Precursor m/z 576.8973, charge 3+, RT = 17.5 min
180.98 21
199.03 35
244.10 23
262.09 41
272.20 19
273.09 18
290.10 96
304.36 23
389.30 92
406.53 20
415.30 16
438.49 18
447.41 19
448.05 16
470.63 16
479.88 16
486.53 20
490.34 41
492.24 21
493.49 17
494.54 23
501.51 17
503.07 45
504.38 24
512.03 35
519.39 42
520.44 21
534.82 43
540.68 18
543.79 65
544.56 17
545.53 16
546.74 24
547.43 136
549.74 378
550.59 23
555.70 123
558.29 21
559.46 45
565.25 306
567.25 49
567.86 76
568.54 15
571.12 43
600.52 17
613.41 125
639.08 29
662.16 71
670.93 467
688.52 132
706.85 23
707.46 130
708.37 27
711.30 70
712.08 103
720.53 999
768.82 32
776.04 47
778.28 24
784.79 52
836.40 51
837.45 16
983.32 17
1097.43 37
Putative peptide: C[Carbamidomethyl]EVDKNM[Oxidation]EC[Carbamidomethyl]GWER [high]
Modified residues: carbamidomethylation on C1, oxidation on M7 and carbamidomethylation on C9; Molecular formula: C68H105N21O26S3; Calculated mass: 1727.6702 Da; Error: -0.1 ppm; Share of listed intensity explained: 52%; Protein's organism: Acetobacterium wieringae; Observed mass: 1727.670 Da; Stretches of unproven order: C1-E2, E12-R13
Identified fragments: y11^2 = 720.53, y10^2 = 670.93, y4 = 547.43, y5 = 707.46, y9^2 = 613.41, y11-17^2 = 712.08, b2 = 290.10, b3 = 389.30, y6 = 836.40, y3 = 490.34, y8 = 1097.43, b8^2 = 512.03, y5 M+1 = 708.37, b4 = 504.38, y2 = 304.36, y7^2 = 492.24, y6 M+1 = 837.45

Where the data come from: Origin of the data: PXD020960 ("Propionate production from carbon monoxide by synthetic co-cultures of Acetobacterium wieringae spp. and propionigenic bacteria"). Species listed for the study: Acetobacterium wieringae and Anaerotignum neopropionicum DSM 3847. Sample conditions: strain: Acetobacterium wieringae strain JM + Anaerotignum neopropionicum DSM 3847; material: cell pellet; treatment: carbon monoxide with 20 mM acetate; medium: basal medium with 1 mM formate, 0.1 g/L yeast extract, 20 mM acetate, CO/N2/CO2 (50:30:20) headspace; time: day 15; extract: SDS lysate, in-gel trypsin digest; fraction: gel slice 3. Protease used: trypsin. Instrument = LTQ Orbitrap; fragmentation = CID. Low-resolution MS/MS; allow 0.5 m/z on fragment masses.